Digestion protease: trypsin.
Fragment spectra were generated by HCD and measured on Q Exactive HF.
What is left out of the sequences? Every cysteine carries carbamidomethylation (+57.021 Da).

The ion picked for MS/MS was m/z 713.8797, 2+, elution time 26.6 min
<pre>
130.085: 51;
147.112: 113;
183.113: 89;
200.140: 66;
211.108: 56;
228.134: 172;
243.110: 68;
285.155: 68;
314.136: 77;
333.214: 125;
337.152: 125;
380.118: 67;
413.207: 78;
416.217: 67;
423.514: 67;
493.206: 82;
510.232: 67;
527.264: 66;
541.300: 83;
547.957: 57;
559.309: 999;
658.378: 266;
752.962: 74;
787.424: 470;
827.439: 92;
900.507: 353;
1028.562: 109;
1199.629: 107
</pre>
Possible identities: {"INGNQIEVPESVK": "99%"}
Modified residues: none
Molecular formula: C61H103N17O22
Calculated mass: 1425.7464 Da
Precursor mass error: -1.1 ppm
Bond coverage: 9 of 12
Fragment ions: y5 at 559.309 | y7 at 787.424 | y8 at 900.507 | y6 at 658.378 | b2 at 228.134 | y3 at 333.214 | y1 at 147.112 | y9 at 1028.562 | y11 at 1199.629 | y5-H2O at 541.300 | int. VPES at 413.207 | int. PES at 314.136 | int. NQ at 243.110 | b3 at 285.155 | b5-NH3 at 510.232 | b5 at 527.264 | a2 at 200.140 | b2-NH3 at 211.108 | y1-NH3 at 130.085